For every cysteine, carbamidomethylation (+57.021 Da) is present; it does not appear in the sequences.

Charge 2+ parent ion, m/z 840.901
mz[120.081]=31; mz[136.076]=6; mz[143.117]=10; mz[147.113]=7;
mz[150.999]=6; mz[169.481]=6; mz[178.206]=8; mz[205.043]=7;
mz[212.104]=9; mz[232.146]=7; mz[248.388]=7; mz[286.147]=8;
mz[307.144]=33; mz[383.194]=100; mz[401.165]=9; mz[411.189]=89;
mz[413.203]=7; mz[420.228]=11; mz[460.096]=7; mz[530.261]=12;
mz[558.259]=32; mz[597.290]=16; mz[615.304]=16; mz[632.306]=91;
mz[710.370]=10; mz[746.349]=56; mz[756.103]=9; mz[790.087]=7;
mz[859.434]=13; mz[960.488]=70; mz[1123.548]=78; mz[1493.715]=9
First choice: [Gln->pyro-Glu]-QEGLFYTINPDLCK [almost certain, 99%]
Modifications: cyclisation to pyroglutamate on the N-terminus
Formula: C76H113N17O24S
Backbone bonds with an ion: 9 of 13
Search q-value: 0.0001
Matched peaks: 120.081 imm F, 136.076 imm Y, 147.113 y1, 212.104 int(NP), 307.144 y2, 383.194 a4, 411.189 b4, 420.228 y3, 530.261 a5, 558.259 b5, 632.306 y5, 746.349 y6, 859.434 y7, 960.488 y8, 1123.548 y9

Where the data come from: The study covers Spodoptera frugiperda and Trichoplusia ni. Conditions of this sample: strain: High Five; material: cells; extract: tryptic peptides, high pH reversed-phase prefractionated; method: MaxQuant Andromeda peak list, HCD FTMS. Digest: trypsin. Note that fragments of known charge are reported as if singly charged.